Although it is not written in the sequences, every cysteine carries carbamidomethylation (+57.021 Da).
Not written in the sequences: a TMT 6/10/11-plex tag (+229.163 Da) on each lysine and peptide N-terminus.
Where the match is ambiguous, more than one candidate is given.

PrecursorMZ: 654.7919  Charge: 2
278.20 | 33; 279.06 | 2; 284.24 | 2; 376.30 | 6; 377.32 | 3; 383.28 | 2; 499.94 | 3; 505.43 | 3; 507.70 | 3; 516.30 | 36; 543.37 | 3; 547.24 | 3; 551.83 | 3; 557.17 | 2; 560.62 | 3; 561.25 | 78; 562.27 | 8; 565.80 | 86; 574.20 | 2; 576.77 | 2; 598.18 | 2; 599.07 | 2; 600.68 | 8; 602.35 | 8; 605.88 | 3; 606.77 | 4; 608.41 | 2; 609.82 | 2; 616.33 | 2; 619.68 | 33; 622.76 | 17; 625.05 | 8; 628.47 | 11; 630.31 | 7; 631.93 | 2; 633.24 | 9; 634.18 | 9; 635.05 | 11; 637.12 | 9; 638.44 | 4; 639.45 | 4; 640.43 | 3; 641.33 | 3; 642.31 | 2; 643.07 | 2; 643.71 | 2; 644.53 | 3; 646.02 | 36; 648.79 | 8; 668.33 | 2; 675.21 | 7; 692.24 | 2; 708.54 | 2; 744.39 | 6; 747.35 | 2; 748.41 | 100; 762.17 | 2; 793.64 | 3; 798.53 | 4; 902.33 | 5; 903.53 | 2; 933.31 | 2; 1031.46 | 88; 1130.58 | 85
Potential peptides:
  GEMSNPGEVC (confidence 99%)
Elemental formula: C49[13C]4H86N13[15N]O20S2
Error: +0.3 ppm
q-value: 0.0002
Protein match: Prosaposin (Psap, Q61207)
Specificity: one end was not made by the enzyme
Residues the ladder does not order: G1-M3, P6-G7
Marked peaks: y2 = 278.20; y5 = 561.25; y6 = 675.21; b3 = 547.24; b4 = 634.18; b5 = 748.41; b7 = 902.33; b8 = 1031.46; b9 = 1130.58; y5-H2O = 543.37; y7-H2O = 744.39; b4-H2O = 616.33; parent-H2O²⁺ = 646.02; y5 isotope = 562.27

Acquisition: The sample under study is from Mus musculus. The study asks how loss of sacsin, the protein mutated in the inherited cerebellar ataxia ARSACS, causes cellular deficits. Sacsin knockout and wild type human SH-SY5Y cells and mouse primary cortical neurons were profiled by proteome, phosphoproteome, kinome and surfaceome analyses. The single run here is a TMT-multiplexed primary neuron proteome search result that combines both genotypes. Digested with trypsin. Fragmentation technique: CID. MS2 resolution: low (0.5 m/z tolerance).